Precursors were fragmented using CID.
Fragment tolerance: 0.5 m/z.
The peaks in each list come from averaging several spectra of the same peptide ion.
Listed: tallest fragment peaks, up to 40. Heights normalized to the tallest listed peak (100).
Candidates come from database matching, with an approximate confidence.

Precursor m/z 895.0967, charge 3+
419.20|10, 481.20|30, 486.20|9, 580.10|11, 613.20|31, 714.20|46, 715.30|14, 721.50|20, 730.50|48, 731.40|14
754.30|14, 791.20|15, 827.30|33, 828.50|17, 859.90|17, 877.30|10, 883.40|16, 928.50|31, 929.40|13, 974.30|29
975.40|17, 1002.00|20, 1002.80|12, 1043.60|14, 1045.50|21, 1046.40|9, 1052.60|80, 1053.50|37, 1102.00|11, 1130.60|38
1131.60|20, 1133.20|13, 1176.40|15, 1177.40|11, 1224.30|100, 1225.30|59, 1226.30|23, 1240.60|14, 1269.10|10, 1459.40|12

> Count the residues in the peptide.
It contains 26 residues.

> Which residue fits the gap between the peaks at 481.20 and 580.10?
Subtraction gives 98.90, which matches the residue mass of valine (V) (99.07).

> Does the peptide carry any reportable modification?
Yes, the peptide has cyclisation to pyroglutamate on Q1.

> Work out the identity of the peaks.
1224.30 [b11]; 1052.60 [y20²⁺]; 1225.30 [b11+i]; 730.50 [y15²⁺]; 714.20 [y8]; 1130.60 [y22²⁺]; 827.30 [y9]; 613.20 [y7]; 928.50 [y18²⁺]; 481.20 [b5]; 974.30 [y10]; 1045.50 [y11]; 1002.00 [y19²⁺]; 975.40 [y10+i]; 859.90 [y17²⁺]; 1176.40 [y12 or b22²⁺]; 1240.60 [b24²⁺]; 715.30 [y8+i]; 1043.60 [y20-H2O²⁺]; 754.30 [b14²⁺ or y22³⁺]; 1133.20 [b21²⁺]; 1459.40 [y15]; 580.10 [b6]; 1102.00 [y21²⁺]; 419.20 [y5]; 1269.10 [b25²⁺]; 1046.40 [y11+i]

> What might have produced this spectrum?
Q[-17.0265]ALQGVTFHMQPGEMAFLTGHSGAGK
Assignment confidence: near certain, 99%

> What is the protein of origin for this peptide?
Cell division ATP-binding protein FtsE (ftsE, P0A9R7), residues 16 to 41.

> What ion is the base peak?
Peak at m/z 1224.30, assigned b11: the first 11 residues (QALQGVTFHMQ), charge 1+.